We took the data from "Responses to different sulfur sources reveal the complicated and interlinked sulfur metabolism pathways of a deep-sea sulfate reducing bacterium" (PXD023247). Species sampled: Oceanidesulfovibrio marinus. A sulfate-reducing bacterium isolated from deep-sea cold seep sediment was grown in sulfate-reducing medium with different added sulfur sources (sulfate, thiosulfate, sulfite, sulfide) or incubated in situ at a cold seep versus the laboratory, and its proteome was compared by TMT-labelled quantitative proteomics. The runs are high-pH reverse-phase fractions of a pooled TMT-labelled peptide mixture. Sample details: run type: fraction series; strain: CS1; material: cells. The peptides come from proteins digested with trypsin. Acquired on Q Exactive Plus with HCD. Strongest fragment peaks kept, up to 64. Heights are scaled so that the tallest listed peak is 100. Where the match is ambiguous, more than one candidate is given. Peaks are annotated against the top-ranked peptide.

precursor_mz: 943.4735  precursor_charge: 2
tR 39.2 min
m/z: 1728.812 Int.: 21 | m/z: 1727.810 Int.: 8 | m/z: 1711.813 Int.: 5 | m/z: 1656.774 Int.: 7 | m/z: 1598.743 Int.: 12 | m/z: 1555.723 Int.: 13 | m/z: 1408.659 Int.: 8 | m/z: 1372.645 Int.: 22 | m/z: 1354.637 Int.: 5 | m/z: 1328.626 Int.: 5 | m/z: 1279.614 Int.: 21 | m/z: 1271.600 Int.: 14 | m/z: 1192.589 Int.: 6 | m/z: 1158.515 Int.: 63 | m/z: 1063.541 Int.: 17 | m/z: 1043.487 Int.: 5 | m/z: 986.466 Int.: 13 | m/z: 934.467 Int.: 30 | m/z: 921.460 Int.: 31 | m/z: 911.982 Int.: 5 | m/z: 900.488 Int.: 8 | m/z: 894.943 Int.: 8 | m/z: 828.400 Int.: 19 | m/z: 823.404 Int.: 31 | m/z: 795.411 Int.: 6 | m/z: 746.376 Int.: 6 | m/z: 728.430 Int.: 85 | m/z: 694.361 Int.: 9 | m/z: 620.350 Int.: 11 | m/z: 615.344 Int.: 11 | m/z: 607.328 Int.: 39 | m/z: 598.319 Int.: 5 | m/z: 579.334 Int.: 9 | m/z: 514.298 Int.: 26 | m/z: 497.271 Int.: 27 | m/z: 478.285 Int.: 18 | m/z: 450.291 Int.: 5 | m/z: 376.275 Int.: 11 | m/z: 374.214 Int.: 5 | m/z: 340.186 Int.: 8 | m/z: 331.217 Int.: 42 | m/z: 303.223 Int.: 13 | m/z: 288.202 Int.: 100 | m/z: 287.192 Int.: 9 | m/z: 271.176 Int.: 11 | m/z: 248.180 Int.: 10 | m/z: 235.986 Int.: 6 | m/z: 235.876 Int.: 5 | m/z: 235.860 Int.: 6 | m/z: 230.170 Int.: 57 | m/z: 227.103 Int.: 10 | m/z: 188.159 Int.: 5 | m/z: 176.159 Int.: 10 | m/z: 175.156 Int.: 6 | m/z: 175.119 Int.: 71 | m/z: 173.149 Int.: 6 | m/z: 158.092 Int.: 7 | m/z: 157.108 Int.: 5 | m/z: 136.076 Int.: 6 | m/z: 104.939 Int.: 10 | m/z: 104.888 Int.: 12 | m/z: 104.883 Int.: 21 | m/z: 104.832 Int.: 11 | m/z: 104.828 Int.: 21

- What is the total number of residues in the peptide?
  It contains 14 residues.

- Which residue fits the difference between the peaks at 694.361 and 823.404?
  The two peaks differ by 129.043; this matches glutamate (E), residue mass 129.043.

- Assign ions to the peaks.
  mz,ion
175.119,y_1 +R
288.202,y_2 +L
514.298,y_4 +PE
615.344,y_5 +T
728.430,y_6 +I
1063.541,y_9 +YGD
1192.589,y_10 +E
1279.614,y_11 +S
1408.659,y_12 +E
1555.723,y_13 +F
331.217,b_1 +(+229.16)-T
478.285,b_2 +F
607.328,b_3 +E
694.361,b_4 +S
823.404,b_5 +E
986.466,b_6 +Y
1043.487,b_7 +G
1158.515,b_8 +D
1271.600,b_9 +I
1372.645,b_10 +T
1598.743,b_12 +PE
1711.813,b_13 +L
157.108,y_1-H2O
158.092,y_1-NH3
271.176,y_2-NH3
497.271,y_4-NH3
598.319,y_5-NH3
1354.637,b_10-H2O
303.223,a_1
450.291,a_2
579.334,a_3
795.411,a_5
934.467,parent-H2O^2
227.103,internal PE
340.186,internal PEL
136.076,immonium Y
230.170,cleaved tag

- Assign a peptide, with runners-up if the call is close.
  (+229.16)-TFESEYGDITPELR (0.99)

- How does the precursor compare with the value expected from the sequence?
  The deviation from the calculated m/z of 943.4727 is +0.9 ppm.